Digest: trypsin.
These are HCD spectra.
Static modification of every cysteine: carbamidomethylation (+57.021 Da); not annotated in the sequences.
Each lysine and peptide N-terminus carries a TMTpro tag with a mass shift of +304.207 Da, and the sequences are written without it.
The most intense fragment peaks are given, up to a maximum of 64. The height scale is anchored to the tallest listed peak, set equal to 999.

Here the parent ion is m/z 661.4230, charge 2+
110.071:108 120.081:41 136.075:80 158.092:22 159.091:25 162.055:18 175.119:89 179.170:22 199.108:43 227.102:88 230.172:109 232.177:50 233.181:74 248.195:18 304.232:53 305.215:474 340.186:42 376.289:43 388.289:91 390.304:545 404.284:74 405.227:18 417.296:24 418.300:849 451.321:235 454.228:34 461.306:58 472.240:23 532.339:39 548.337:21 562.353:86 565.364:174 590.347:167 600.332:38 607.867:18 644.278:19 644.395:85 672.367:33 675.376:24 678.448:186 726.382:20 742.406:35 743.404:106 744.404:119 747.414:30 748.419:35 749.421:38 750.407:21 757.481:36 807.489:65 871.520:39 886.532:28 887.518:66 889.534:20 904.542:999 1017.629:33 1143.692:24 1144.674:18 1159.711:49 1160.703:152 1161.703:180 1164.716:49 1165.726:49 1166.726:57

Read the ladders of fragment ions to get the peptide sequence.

A neutral mass of 1320.831 Da follows from the precursor at m/z 661.4230 with charge 2+.

y series (read from the C-terminus; start 19.018, water plus a proton):
y1 451.321: +432.303 = K(+304.21)
y? 565.364: +114.043 = possibly N, or G + G
y? 678.448: +113.084 = L/I
y? 807.489: +129.041 = E
y? 904.542: +97.053 = P
Remainder from the last y ion to MH+: 417.30 = L/I with the terminal +304.21

Here is the b series, read from the N-terminus and starting from a proton (1.007):
b1 418.300: +417.293 = L/I with the terminal +304.21
b3 644.395: +226.095 = possibly E + P
b4 757.481: +113.086 = L/I
b? 871.520: +114.039 = possibly N, or G + G
Gap from the last b ion to MH+ - H2O: 432.31 = K(+304.21)

Reading, N- to C-terminus: LPEL[114.039]K (unresolved stretches are given as masses). Read L as L or I.

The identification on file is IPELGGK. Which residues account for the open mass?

GG accounts for the 114.039 gap (calc. 114.043).
Whole peptide: calculated 1320.826 Da, measured 1320.831.

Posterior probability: 0.98
Explained peaks: {"y1+": 451.321, "y3+": 565.364, "y4+": 678.448, "y5+": 807.489, "y6+": 904.542, "b1+": 418.300, "b3+": 644.395, "b4+": 757.481, "b6+": 871.520, "y3-NH3+": 548.337, "y6-H2O+": 886.532, "y6-NH3+": 887.518, "a1+": 390.304, "PE-CO internal": 199.108, "PE internal": 227.102, "PEL internal": 340.186, "PELGG internal": 454.228, "intact tag": 305.215}